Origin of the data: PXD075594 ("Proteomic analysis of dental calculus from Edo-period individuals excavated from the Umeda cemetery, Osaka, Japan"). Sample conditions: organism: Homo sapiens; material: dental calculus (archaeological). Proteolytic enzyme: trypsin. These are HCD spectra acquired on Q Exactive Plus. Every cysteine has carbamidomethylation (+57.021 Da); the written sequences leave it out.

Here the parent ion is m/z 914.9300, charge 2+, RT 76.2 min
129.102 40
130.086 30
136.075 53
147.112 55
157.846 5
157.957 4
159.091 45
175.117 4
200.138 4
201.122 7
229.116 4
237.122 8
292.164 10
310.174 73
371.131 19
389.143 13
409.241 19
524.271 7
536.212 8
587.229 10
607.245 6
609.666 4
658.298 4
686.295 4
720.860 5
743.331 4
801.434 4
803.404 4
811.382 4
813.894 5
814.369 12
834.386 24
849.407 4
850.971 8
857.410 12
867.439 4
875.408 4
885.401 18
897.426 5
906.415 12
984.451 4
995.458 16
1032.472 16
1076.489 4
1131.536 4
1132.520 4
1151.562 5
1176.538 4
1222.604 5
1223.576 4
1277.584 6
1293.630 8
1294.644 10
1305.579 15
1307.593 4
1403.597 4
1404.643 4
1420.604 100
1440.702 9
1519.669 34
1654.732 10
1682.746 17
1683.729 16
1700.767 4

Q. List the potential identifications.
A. DSWFAARPSGTEDVYK
Assignment confidence: almost certain
Other possibilities: none close

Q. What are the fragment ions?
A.
| m/z | ion |
|---|---|
| 129.10 | y1-H2O |
| 130.09 | y1-NH3 |
| 136.08 | imm. Y |
| 147.11 | y1 |
| 159.09 | imm. W |
| 292.16 | y2-H2O |
| 310.17 | y2 |
| 371.13 | b3-H2O |
| 389.14 | b3 |
| 409.24 | y3 |
| 524.27 | y4 |
| 536.21 | b4 |
| 587.23 | int PSGTED |
| 607.25 | b5 |
| 720.86 | y13++ |
| 811.38 | y7 |
| 813.89 | y14++ |
| 834.39 | b7 |
| 857.41 | y15++ |
| 906.42 | precursor-NH3++ |
| 995.46 | y9 |
| 1151.56 | y10 |
| 1176.54 | b11 |
| 1222.60 | y11 |
| 1277.58 | a12 |
| 1293.63 | y12 |
| 1294.64 | y12 M+1 |
| 1305.58 | b12 |
| 1420.60 | b13 |
| 1440.70 | y13 |
| 1519.67 | b14 |
| 1654.73 | a15 |
| 1682.75 | b15 |

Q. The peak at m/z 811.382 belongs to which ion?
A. m/z 811.382 is y7: the last 7 residues (GTEDVYK), charge 1+.